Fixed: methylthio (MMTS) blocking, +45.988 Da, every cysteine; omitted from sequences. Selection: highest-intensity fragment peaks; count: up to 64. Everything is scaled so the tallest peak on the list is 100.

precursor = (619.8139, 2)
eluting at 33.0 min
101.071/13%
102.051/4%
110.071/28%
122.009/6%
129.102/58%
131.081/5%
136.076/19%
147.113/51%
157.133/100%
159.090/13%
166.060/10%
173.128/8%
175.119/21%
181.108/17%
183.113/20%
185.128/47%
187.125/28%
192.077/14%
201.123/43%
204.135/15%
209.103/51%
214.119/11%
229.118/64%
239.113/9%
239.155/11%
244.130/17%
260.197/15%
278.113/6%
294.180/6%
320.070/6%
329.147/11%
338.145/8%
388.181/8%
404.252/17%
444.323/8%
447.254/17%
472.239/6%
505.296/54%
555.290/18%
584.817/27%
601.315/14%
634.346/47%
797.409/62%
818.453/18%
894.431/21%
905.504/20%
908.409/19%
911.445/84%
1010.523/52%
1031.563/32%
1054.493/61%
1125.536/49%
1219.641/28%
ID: IDVNYETGSLK - very strong
PTMs: none | Chemical formula: C54H87N13O20 | Explained intensity: 48% | Cleavages seen: 9 of 10 | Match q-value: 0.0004 | Observed mass: 1237.613 Da | Order not shown by the fragments: G8-S9
Marked peaks:
y1: 147.113
y2: 260.197
y4: 404.252
y5: 505.296
y6: 634.346
y7: 797.409
y8: 911.445
y9: 1010.523
y10: 1125.536
b2: 229.118
y1-18: 129.102
y8-17: 894.431
a2: 201.123
internal VN: 214.119
internal NY: 278.113
internal DVN: 329.147
immonium Y: 136.076

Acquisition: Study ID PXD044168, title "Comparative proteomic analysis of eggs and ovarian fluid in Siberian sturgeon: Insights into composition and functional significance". Biological source: Acipenser baerii. The protease here was trypsin. Data acquired on Orbitrap Exploris 480.